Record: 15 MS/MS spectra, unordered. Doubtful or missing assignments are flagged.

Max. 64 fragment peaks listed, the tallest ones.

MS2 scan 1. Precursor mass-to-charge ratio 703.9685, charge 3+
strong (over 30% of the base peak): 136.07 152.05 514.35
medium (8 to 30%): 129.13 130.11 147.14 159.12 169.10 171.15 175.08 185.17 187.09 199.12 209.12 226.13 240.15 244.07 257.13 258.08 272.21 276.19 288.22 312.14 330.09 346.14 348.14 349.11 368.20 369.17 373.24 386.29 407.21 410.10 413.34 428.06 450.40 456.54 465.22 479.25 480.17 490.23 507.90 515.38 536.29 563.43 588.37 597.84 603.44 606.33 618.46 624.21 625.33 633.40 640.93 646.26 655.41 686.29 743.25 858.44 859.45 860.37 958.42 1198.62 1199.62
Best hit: TPGPPS(+79.97)S(+79.97)QGSPVDTQPAAQK
How sure: very low, 30%
Lower-ranked matches: TPGPPS(+79.97)SQGS(+79.97)PVDTQPAAQK, very low, 30%; TPGPPSS(+79.97)QGS(+79.97)PVDTQPAAQK, very low, 20%; T(+79.97)PGPPS(+79.97)SQGSPVDTQPAAQK, very low, 10%
The peaks do not settle the modification site.
Peak identities (best match):
514.35: y5
129.13: y1-H2O
515.38: y5 isotope
147.14: y1
858.44: y8
625.33: y6-NH3
171.15: a2
199.12: b2
686.29: b7-H3PO4
450.40: b5
346.14: y3
859.45: y8 isotope
958.42: b10-H3PO4
1198.62: y12

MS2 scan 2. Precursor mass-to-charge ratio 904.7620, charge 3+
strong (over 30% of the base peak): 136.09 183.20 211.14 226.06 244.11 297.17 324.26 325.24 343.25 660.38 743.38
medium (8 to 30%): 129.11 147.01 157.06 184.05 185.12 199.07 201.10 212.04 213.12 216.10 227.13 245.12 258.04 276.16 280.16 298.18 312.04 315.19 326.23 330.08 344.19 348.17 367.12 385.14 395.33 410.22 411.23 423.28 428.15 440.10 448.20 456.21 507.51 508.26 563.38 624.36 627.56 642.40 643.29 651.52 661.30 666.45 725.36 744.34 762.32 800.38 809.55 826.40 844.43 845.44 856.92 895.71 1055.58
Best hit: no peptide assigned

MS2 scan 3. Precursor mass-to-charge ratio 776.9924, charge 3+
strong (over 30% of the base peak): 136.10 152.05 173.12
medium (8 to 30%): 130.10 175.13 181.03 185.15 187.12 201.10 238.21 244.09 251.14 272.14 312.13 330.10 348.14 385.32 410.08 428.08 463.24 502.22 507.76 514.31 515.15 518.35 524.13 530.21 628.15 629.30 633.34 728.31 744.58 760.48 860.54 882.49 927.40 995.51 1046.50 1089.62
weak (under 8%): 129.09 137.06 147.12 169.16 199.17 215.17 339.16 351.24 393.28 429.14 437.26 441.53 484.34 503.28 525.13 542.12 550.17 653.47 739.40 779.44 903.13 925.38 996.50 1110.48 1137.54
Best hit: SLEET(+79.97)LHNVDLS(+79.97)SDDELPR
How sure: very low, 35%
Lower-ranked matches: SLEETLHNVDLS(+79.97)S(+79.97)DDELPR, very low, 35%; SLEET(+79.97)LHNVDLSS(+79.97)DDELPR, very low, 25%
The peaks do not settle the modification site.
Peak identities (best match):
173.12: a2
175.13: y1
201.10: b2
272.14: y2
330.10: b3
514.31: y4
312.13: b3-H2O
385.32: y3
629.30: y5
542.12: b5-H3PO4

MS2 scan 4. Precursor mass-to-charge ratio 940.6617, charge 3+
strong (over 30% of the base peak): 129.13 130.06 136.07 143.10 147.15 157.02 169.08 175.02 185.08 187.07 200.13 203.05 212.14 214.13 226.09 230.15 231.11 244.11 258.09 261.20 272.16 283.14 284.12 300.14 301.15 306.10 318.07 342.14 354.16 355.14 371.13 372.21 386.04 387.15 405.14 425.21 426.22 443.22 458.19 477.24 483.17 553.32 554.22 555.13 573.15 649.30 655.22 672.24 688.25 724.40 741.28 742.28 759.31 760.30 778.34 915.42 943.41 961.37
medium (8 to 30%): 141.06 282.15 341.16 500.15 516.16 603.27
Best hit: unknown

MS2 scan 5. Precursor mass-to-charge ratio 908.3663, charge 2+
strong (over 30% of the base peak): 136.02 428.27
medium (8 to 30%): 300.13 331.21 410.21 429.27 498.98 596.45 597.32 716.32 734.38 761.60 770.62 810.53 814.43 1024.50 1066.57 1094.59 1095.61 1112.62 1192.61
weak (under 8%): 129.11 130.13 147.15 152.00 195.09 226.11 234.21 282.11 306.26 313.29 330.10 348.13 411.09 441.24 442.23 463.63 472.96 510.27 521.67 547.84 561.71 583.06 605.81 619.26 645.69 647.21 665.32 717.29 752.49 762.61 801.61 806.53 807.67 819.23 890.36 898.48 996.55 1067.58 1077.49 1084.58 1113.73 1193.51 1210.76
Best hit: no peptide assigned

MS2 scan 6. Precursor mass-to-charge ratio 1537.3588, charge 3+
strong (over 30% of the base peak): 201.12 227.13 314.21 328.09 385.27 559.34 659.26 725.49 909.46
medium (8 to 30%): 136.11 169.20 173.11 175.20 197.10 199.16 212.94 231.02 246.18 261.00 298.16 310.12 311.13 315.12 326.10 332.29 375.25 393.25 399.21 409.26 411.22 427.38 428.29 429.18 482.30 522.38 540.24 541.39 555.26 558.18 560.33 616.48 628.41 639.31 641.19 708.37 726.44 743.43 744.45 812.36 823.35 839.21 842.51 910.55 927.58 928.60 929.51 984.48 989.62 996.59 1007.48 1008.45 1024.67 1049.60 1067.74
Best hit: unassigned

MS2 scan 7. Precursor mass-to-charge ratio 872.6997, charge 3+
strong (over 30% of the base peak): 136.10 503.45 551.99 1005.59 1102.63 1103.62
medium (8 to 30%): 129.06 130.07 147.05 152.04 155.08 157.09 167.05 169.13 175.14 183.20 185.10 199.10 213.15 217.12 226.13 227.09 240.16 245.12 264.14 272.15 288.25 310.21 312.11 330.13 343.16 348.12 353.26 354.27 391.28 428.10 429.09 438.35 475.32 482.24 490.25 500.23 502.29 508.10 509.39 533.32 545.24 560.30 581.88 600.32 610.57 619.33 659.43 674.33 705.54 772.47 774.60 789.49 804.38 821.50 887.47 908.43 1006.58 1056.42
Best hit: GPES(+79.97)PQKT(+79.97)PPS(+79.97)PAPPSFEEQLR
How sure: very high, 99%
Lower-ranked matches: nothing close
Modifications: phosphorylation on S4, phosphorylation on T8 and phosphorylation on S11
Calculated mass: 2615.0747 Da
Peak identities:
551.99: y9++
1102.63: y9
1005.59: y8
503.45: y8++
1103.62: y9 isotope
908.43: y7
175.14: y1
1006.58: y8 isotope
288.25: y2
545.24: y4
804.38: b7
674.33: y5
821.50: y6
155.08: b2
157.09: y1-H2O
887.47: b8-H3PO4
353.26: b4-H3PO4

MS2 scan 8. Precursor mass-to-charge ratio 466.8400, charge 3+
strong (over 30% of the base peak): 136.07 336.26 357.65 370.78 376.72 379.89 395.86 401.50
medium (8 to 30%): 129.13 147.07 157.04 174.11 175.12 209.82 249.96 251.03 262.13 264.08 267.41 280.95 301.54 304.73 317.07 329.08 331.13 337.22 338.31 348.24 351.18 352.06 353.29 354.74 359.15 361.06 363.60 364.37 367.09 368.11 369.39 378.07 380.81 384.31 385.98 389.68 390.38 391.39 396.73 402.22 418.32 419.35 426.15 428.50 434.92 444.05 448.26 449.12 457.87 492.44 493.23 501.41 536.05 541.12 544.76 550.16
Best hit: no confident match

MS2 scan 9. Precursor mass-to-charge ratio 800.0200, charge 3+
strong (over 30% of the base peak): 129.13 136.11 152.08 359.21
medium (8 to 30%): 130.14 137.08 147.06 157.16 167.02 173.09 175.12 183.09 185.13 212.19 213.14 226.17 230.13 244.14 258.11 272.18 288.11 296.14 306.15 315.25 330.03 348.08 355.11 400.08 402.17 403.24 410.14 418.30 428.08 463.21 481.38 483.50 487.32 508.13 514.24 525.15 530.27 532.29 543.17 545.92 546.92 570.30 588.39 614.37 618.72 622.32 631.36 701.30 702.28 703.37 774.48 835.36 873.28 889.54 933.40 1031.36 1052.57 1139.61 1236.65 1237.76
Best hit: KES(+79.97)T(+79.97)PSTASLPSYDSVTKPDK
How sure: very low, 35%
Lower-ranked matches: KEST(+79.97)PS(+79.97)TASLPSYDSVTKPDK, very low, 15%; KEST(+79.97)PST(+79.97)ASLPSYDSVTKPDK, very low, 10%; KEST(+79.97)PSTAS(+79.97)LPSYDSVTKPDK, very low, 10%
The peaks do not settle the modification site.
Peak identities (best match):
136.11: imm Y
359.21: y3
129.13: y1-H2O
1236.65: y11
244.14: y2-H2O or y4++
1031.36: b9-H2O
508.13: b4-H3PO4
618.72: y11++
1139.61: y10
889.54: y8
230.13: a2
588.39: y5
147.06: y1
774.48: y7
1052.57: y9
258.11: b2
873.28: b7-H2O
1237.76: y11 isotope
525.15: b9++
570.30: y10++ or y5-H2O
487.32: y4

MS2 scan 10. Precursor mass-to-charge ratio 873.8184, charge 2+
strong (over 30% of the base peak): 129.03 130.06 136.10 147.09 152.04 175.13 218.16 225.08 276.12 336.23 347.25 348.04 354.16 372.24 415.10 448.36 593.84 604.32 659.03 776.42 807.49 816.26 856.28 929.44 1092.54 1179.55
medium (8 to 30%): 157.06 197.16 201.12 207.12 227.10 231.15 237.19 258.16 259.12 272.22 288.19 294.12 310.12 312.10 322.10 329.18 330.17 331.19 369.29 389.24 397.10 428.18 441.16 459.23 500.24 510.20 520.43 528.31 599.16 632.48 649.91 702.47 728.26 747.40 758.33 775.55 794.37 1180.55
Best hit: FSHSYLS(+79.97)DS(+79.97)DTEAK
How sure: very low, 30%
Lower-ranked matches: FSHSY(+79.97)LS(+79.97)DSDTEAK, very low, 30%; FSHS(+79.97)YLS(+79.97)DSDTEAK, very low, 10%; FSHSYLS(+79.97)DSDT(+79.97)EAK, very low, 10%
The peaks do not settle the modification site.
Peak identities (best match):
136.10: imm Y
147.09: y1
218.16: y2
354.16: b3-H2O
448.36: y4
347.25: y3
372.24: b3
604.32: b5-H2O
329.18: y3-H2O
747.40: y7-H3PO4
441.16: b4-H2O
459.23: b4
207.12: a2
632.48: y6-H3PO4
201.12: y2-NH3

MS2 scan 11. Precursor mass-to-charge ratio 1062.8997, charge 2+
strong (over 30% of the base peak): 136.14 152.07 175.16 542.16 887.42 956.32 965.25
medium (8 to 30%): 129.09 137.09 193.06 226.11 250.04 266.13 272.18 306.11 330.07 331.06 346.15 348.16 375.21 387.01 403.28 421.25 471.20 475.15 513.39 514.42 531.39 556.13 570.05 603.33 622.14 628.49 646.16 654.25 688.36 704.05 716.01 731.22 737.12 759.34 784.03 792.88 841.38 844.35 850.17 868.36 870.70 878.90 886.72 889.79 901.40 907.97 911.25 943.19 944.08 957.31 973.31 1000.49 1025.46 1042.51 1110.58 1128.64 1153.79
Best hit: DDDEFHKS(+79.97)ES(+79.97)EDSIRR
How sure: high, 90%
Lower-ranked matches: DDDEFHKSES(+79.97)EDS(+79.97)IRR, very low, 5%
The peaks do not settle the modification site.
Modifications: phosphorylation on S8 and phosphorylation on S10
Calculated mass: 2123.7834 Da
Peak identities (best match):
956.32: b8-H3PO4
175.16: y1
887.42: b7
531.39: y4
513.39: y4-H2O
759.34: b6
346.15: b3
622.14: b5
475.15: b4
841.38: y13-H3PO4++ or b13++
957.31: b8-H3PO4 isotope
731.22: a6 or b11-H2O++

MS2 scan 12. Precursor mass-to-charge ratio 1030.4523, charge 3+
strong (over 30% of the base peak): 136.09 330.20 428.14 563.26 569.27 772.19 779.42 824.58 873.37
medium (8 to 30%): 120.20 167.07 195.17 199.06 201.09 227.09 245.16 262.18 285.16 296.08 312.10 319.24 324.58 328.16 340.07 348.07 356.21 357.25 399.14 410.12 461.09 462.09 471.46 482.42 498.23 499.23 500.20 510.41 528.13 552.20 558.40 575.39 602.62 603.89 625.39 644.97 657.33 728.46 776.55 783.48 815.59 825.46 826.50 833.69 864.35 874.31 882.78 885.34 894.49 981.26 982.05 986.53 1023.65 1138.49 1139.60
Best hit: no reliable match

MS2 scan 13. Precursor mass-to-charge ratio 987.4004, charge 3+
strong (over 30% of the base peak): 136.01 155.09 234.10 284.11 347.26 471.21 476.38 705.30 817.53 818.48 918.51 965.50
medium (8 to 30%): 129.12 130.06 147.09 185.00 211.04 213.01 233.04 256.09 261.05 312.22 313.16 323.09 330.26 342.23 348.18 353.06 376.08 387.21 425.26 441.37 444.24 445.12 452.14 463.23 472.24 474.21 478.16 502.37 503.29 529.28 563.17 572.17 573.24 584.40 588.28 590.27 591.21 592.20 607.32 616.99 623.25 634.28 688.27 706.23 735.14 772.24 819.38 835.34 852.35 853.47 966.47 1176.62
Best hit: unknown

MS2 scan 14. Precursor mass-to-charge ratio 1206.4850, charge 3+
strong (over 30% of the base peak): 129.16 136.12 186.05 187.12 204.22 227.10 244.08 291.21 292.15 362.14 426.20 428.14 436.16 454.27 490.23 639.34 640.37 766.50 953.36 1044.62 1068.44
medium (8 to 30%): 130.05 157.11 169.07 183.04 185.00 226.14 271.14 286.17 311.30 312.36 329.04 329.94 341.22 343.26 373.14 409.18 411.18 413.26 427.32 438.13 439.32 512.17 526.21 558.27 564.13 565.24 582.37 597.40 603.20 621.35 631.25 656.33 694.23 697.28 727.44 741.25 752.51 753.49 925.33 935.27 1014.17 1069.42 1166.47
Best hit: no reliable match

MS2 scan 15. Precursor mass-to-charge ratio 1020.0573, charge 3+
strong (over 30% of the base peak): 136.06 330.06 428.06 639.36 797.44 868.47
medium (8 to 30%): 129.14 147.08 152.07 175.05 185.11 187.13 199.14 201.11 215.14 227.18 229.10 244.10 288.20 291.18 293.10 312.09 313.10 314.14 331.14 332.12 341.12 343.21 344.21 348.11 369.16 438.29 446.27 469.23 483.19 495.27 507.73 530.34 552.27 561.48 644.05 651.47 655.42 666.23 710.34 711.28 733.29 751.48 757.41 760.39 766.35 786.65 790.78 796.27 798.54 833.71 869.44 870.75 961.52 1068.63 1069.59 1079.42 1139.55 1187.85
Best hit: DSQDTS(+79.97)AEQS(+79.97)DHDDEVASLASASGGFGSK
How sure: low, 45%
Lower-ranked matches: DSQDT(+79.97)SAEQS(+79.97)DHDDEVASLASASGGFGSK, very low, 10%; DSQDTS(+79.97)AEQSDHDDEVAS(+79.97)LASASGGFGSK, very low, 10%; DS(+79.97)QDTSAEQS(+79.97)DHDDEVASLASASGGFGSK, very low, 5%
The peaks do not settle the modification site.
Peak identities (best match):
797.44: y9
868.47: y10
639.36: y7
175.05: a2
552.27: y6
1068.63: y12
438.29: y4
798.54: y9 isotope
313.10: b3-H2O
147.08: y1
1139.55: y13
129.14: y1-H2O
710.34: y8
1069.59: y12 isotope
446.27: b4
495.27: y5
291.18: y3
869.44: y10 isotope
185.11: b2-H2O

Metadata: The sample analysed here came from Mus musculus. Spectra were acquired on Orbitrap Fusion Lumos. Fragment masses are of low resolution, good to about 0.5 m/z.